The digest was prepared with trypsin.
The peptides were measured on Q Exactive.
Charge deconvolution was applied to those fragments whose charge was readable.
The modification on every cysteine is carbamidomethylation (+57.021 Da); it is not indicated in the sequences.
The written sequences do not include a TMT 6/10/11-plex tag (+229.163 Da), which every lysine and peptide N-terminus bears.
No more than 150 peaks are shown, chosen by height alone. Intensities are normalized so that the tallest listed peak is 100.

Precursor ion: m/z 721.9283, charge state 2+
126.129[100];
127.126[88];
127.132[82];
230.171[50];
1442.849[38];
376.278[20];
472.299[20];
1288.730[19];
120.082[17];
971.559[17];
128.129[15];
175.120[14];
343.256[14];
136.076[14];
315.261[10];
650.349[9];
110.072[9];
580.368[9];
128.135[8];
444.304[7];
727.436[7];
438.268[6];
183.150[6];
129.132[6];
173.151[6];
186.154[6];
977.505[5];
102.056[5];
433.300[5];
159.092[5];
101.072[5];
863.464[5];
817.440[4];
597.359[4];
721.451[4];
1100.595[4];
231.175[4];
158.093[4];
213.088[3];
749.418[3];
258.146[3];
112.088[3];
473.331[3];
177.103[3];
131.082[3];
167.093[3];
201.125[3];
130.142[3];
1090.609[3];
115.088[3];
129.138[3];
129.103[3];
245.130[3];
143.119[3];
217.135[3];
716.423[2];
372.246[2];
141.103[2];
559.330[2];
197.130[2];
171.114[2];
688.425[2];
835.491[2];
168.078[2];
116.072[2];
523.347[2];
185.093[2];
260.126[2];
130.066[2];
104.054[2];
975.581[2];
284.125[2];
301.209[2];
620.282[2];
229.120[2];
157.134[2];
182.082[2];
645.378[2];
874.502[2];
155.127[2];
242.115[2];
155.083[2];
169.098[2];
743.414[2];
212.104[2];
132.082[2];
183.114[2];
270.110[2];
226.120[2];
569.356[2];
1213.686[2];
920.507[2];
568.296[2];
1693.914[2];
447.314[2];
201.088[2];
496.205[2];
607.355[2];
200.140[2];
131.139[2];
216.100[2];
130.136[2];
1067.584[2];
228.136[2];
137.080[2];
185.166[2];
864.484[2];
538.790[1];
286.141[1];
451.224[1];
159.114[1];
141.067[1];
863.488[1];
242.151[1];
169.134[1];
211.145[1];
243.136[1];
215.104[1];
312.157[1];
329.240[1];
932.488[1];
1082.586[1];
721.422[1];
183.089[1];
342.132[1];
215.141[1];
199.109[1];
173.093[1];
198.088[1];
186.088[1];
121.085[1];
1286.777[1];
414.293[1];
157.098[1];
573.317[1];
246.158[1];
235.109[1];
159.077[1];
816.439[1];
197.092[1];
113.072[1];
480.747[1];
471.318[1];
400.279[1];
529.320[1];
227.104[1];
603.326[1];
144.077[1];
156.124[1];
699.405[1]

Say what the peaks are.
376.278 y1 +K, 523.347 y2 +F, 580.368 y3 +G, 727.436 y4 +F, 874.502 y5 +F, 971.559 y6 +P, 1100.595 y7 +E, 343.256 b1 +L, 472.299 b2 +E, 569.356 b3 +P, 716.423 b4 +F, 863.488 b5 +F, 920.507 b6 +G, 1067.584 b7 +F, 1082.586 y7-H2O, 315.261 a1, 444.304 a2, 688.425 a4, 835.491 a5, 1442.849 p, 102.056 E immonium, 120.082 F immonium, 230.171 tag ion, 126.129 reporter, 127.126 reporter, 127.132 reporter, 128.129 reporter, 128.135 reporter, 129.132 reporter, 129.138 reporter, 130.136 reporter, 130.142 reporter, 131.139 reporter, 121.085 F immonium M+1, 231.175 tag ion M+1, 864.484 b5 M+1

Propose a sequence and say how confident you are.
{"LEPFFGFK": "99%"}